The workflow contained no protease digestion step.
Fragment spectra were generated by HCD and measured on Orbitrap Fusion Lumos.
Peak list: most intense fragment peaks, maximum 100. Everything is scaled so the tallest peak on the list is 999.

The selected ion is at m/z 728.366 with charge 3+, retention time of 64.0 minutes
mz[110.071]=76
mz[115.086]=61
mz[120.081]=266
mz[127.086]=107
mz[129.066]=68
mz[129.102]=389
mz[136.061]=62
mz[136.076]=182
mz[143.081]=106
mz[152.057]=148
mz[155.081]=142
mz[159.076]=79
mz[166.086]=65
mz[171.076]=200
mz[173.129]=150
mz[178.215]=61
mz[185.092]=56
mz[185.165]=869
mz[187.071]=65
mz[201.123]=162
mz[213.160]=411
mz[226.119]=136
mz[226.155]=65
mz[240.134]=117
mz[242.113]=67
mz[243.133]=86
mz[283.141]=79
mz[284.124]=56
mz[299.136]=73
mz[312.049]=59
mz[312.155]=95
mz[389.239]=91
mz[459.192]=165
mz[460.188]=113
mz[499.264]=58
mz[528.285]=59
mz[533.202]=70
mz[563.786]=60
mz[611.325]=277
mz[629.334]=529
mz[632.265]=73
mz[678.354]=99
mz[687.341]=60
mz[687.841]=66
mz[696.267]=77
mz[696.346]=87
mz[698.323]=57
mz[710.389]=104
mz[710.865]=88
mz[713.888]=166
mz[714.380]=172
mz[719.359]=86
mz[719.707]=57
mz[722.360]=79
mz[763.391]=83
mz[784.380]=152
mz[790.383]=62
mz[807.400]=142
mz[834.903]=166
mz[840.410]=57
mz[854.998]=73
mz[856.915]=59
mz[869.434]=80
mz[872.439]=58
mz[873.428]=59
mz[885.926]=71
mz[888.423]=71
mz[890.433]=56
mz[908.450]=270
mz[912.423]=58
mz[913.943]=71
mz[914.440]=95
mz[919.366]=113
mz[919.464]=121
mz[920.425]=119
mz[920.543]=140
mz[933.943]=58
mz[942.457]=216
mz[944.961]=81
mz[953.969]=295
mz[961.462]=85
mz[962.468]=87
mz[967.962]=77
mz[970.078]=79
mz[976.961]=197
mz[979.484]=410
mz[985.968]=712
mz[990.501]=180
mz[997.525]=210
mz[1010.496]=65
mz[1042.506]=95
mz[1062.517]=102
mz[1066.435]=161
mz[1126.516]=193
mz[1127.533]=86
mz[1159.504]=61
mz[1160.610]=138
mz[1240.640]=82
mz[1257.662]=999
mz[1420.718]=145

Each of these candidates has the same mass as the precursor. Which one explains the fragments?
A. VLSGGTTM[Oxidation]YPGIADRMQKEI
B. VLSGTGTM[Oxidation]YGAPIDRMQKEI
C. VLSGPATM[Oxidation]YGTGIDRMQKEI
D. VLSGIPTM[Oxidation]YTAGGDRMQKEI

Candidate A.

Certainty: confident, 99%
Matched peaks: {"136.076": "imm Y", "185.165": "a2", "213.160": "b2", "243.133": "y2-18", "389.239": "y3", "629.334": "y11^2+", "710.865": "y12^2+", "722.360": "precursor-18^3+", "784.380": "y13^2+", "834.903": "y14^2+", "913.943": "y16^2+", "914.440": "y16^2+ isotope", "919.464": "y7", "933.943": "y17-17^2+", "942.457": "y17^2+", "953.969": "y18-64^2+", "976.961": "y18-18^2+", "985.968": "y18^2+", "990.501": "y8", "1042.506": "y19^2+", "1160.610": "y10", "1240.640": "y11-17", "1257.662": "y11", "1420.718": "y12"}
Likely interfering peptide: ESIM[Oxidation]ATEDRQLF (2+, m/z 728.34): y1 166.086, y5 678.354, y6 807.400, y7 908.450, y8 979.484, y9 1126.516